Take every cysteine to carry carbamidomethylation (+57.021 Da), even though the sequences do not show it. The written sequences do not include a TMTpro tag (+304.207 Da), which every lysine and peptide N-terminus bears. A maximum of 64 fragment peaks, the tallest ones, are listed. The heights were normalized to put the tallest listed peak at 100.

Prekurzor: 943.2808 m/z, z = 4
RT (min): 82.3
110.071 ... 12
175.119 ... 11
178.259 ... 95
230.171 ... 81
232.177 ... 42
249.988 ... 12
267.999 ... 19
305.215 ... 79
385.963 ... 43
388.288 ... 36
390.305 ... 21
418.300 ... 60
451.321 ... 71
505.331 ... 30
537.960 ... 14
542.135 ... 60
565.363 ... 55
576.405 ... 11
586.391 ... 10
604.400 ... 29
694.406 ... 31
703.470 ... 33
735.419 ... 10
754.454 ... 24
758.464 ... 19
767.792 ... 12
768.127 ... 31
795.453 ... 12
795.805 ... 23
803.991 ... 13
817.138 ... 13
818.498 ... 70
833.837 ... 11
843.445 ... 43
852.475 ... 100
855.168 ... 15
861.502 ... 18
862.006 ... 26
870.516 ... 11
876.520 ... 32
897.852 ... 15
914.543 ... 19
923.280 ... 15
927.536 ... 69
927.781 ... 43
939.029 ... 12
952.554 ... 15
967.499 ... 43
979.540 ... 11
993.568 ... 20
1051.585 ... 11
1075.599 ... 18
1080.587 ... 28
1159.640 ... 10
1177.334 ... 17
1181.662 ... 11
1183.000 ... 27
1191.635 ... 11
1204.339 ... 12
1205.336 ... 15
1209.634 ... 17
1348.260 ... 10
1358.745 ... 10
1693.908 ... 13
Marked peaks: {"whole tag": 305.215, "a1": 390.305, "b1": 418.300, "y1": 451.321, "b2": 505.331, "y2": 565.363, "a3": 576.405, "b3-H2O": 586.391, "b3": 604.400, "y3": 694.406, "b4": 703.470, "b8++": 754.454, "b12+++": 767.792, "b12+++ M+1": 768.127, "y4": 795.453, "b9++": 803.991, "b5": 818.498, "y5": 852.475, "b10++": 861.502, "b10++ M+1": 862.006, "p-NH3++++": 939.029, "y6": 967.499, "b7": 1075.599, "y7": 1080.587, "y8": 1209.634, "y15++": 1348.260}
Peptide call: LSVVDQEKVDKFM[+15.9949]IELDGTENK (prob. 99%)
Modifications: oxidation on M13
Elemental formula: C142[13C]28H281N31[15N]8O52S
Monoisotopic mass: 3769.0966 Da
Bonds covered: 18 of 21
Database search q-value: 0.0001
Protein's organism: Mus musculus
Measured neutral mass: 3769.094 Da

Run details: Taxon: Mus musculus. Proteins were digested with trypsin. Acquisition details: instrument Orbitrap Fusion Lumos, fragmentation HCD.